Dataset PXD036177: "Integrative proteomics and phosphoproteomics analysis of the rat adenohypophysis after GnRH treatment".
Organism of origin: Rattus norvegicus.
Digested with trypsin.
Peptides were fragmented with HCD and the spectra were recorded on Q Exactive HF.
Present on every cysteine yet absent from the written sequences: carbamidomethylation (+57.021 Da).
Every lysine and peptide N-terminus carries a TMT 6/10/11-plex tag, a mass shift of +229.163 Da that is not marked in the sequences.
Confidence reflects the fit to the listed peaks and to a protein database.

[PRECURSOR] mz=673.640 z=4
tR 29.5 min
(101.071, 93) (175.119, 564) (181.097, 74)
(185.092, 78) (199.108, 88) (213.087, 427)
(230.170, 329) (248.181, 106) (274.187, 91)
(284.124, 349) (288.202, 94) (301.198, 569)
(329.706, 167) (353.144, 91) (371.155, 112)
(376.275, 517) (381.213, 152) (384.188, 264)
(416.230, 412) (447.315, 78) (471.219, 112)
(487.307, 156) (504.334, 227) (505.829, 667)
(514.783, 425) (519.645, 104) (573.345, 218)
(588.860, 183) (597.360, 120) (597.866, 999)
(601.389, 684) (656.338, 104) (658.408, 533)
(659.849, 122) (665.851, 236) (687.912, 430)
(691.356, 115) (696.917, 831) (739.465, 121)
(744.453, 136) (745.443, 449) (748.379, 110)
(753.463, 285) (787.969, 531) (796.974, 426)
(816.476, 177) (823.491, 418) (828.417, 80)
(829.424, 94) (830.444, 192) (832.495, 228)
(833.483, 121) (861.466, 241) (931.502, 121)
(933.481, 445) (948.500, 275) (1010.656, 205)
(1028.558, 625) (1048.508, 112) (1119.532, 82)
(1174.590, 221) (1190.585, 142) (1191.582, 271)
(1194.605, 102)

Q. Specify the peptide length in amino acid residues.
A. The peptide has 21 residues.

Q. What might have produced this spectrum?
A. AKPSPAPSPTISAPDASGPQK (confidence 99%)

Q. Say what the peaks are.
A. 597.866 [b8(2+)] | 696.917 [b10(2+)] | 601.389 [y3] | 505.829 [b6(2+)] | 1028.558 [y8] | 301.198 [y3(2+)] | 658.408 [y4] | 787.969 [b12-H2O(2+)] | 376.275 [y1] | 745.443 [y5] | 687.912 [b10-H2O(2+)] | 213.087 [PD internal] | 796.974 [b12(2+)] | 514.783 [y8(2+)] | 823.491 [b13-H2O(2+)] | 284.124 [APD internal] | 230.170 [intact tag] | 753.463 [b11(2+)] | 832.495 [b13(2+)] | 504.334 [y2] | 588.860 [b8-H2O(2+)] | 816.476 [y6] | 329.706 [y4(2+)] | 487.307 [y2-NH3] | 744.453 [b11-H2O(2+)] | 931.502 [y7] | 371.155 [SAPD internal] | 101.071 [imm. Q] | 199.108 [PT internal] | 185.092 [PS internal] | 181.097 [PT-H2O internal]

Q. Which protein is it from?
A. Peroxisomal biogenesis factor 19 (Pex19, Q9QYU1), residues 32 to 52; it is shared, with other genes numbering 2.